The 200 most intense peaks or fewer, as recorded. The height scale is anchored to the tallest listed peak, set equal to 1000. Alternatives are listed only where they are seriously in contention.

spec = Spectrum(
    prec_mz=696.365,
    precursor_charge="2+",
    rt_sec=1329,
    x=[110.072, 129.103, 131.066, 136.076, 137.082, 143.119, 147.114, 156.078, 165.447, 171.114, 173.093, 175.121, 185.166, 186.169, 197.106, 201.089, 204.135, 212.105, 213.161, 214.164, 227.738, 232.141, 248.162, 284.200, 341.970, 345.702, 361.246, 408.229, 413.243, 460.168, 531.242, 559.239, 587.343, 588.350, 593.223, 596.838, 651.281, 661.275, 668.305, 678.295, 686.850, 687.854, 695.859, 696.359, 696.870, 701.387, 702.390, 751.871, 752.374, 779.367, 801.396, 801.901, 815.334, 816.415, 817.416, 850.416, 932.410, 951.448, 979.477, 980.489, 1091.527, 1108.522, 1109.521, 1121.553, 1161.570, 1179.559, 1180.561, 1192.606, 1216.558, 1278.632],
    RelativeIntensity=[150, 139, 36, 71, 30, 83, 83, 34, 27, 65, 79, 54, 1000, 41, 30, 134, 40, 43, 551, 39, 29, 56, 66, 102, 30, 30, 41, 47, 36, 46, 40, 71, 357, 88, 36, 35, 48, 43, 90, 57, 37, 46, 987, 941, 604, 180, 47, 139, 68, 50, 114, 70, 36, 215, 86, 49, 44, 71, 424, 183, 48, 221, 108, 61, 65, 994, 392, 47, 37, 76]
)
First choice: LVAEYDNPELTK
P(correct): 99%
Formula: C62H98N14O22
Monoisotopic mass: 1390.6980 Da
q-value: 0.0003
Protein match: Octaprenyl-diphosphate synthase (C3Y92_04065, A0A4P6HYN6)
Protein positions: 120-131
Precursor neutral mass: 1390.715 Da
Fragment assignments: y_1-H2O (129.103); Y immonium (136.076); int(VA-CO) (143.119); y_1 (147.114); int(VA) (171.114); int(AE-CO) (173.093); a_2 (185.166); a_2 iso1 (186.169); int(AE) (201.089); int(NP) (212.105); b_2 (213.161); b_2 iso1 (214.164); y_2 (248.162); b_3 (284.200); y_3 (361.246); b_4 (413.243); y_5 (587.343); y_5 iso1 (588.350); p-NH3++ (687.854); p++ (696.359); y_6 (701.387); y_6 iso1 (702.390); y_7 (816.415); y_7 iso1 (817.416); y_8 (979.477); y_9 (1108.522); y_9 iso1 (1109.521); y_10 (1179.559); y_10 iso1 (1180.561); y_11 (1278.632)

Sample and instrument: Sample conditions: material: cells; genotype: wild type; treatment: electron donor: methanol; dose: 20 mM; medium: sulfate basal medium with cobalt and vitamin B12; time: mid-exponential phase. Protease: trypsin. Instrument used: Orbitrap Exploris 480. Fragmentation used: HCD.